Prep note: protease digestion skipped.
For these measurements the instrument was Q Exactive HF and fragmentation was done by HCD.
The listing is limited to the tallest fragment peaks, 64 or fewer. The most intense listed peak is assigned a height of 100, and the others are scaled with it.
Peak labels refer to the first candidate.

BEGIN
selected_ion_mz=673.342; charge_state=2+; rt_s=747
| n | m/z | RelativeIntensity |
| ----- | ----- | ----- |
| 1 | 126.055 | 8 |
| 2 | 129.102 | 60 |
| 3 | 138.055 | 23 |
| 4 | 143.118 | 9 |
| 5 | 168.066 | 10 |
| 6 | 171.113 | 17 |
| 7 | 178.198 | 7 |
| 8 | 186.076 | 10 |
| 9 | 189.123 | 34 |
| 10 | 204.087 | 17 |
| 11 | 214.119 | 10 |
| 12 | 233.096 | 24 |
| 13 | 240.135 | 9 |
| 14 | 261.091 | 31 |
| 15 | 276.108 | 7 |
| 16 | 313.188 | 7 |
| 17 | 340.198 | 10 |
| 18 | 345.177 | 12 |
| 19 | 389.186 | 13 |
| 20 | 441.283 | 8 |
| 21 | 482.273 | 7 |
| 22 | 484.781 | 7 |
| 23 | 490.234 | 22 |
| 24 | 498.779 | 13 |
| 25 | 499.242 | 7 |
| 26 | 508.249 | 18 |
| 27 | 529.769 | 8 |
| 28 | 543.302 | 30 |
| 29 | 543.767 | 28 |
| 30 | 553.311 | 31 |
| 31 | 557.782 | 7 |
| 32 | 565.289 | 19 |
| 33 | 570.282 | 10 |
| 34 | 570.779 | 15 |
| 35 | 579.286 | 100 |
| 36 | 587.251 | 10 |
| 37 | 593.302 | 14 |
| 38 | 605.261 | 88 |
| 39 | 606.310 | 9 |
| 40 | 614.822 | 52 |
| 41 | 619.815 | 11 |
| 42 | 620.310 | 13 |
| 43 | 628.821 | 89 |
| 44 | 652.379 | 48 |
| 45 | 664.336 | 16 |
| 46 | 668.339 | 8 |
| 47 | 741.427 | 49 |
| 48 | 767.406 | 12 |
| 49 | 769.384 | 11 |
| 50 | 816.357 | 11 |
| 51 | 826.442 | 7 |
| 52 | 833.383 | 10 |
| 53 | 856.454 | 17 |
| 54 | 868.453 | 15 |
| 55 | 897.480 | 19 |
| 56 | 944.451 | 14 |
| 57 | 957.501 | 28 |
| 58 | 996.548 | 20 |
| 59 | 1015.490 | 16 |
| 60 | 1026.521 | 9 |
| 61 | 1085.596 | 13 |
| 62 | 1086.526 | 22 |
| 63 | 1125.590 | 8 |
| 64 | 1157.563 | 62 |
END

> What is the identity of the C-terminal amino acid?
Alanine, written A.

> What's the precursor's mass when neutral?
By the relation M = (m/z − 1.00728) × 2, M is 1344.669 Da.

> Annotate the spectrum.
189.123 y2, 741.427 y8, 856.454 y9, 957.501 y10, 1085.596 y11, 543.302 y11^2, 261.091 b2, 389.186 b3, 490.234 b4, 605.261 b5, 816.357 b7, 944.451 b8, 1015.490 b9, 508.249 b9^2, 1086.526 b10, 543.767 b10^2, 1157.563 b11, 579.286 b11^2, 628.821 b12^2, 171.113 y2-18, 313.188 y4-18, 587.251 b5-18, 499.242 b9-18^2, 570.282 b11-18^2, 619.815 b12-18^2, 620.310 b12-17^2, 233.096 a2, 664.336 precursor-18^2, 214.119 AAA internal, 340.198 PNK internal, 345.177 KTD internal, 482.273 PNKAA internal, 553.311 PNKAAA internal

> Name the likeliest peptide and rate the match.
MEKTDPNKAAAVA
Confidence: 99%
Not ruled out: none found

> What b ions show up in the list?
b2, b3, b4, b5, b7, b8, b9, b10, b11 and b12.

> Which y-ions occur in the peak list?
y2, y8, y9, y10 and y11.